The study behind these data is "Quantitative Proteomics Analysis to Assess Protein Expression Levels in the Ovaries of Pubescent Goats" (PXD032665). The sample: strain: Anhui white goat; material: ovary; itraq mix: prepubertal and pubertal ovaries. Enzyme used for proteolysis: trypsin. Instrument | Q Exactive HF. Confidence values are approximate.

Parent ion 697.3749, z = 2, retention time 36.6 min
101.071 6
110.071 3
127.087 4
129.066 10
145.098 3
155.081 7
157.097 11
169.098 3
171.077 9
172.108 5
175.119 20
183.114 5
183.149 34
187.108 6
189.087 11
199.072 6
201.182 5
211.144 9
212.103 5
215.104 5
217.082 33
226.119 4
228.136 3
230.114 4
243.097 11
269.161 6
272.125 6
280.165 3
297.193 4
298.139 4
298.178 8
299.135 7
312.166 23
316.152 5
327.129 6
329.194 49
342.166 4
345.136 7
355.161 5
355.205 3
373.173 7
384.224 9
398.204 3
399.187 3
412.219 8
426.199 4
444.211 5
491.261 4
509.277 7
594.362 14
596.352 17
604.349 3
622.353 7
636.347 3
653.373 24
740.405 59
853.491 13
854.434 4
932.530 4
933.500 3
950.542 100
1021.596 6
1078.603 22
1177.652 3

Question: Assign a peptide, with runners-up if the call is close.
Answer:
1. TDVGAPISGPGIPGR, firm

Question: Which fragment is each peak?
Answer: 101.071 is int. GA-CO; 127.087 is int. GP-CO; 129.066 is int. GA; 155.081 is int. GP; 157.097 is int. VG; 169.098 is int. AP; 175.119 is y1; 183.149 is int. PI-CO; 187.108 is int. DV-CO; 189.087 is a2; 199.072 is b2-H2O; 211.144 is int. PI; 212.103 is int. GPG; 215.104 is int. DV; 217.082 is b2; 226.119 is int. GAP; 228.136 is int. VGA; 272.125 is int. DVG; 280.165 is int. PIS-H2O; 298.139 is b3-H2O; 298.178 is int. PIS; 299.135 is int. SGPG; 312.166 is y3-NH3; 316.152 is b3; 329.194 is y3; 355.161 is b4-H2O; 373.173 is b4; 426.199 is b5-H2O; 444.211 is b5; 596.352 is y6; 653.373 is y7; 740.405 is y8; 853.491 is y9; 932.530 is y10-H2O; 950.542 is y10; 1078.603 is y12

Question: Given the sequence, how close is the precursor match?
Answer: The theoretical m/z is 697.3753, which gives an error of -0.6 ppm.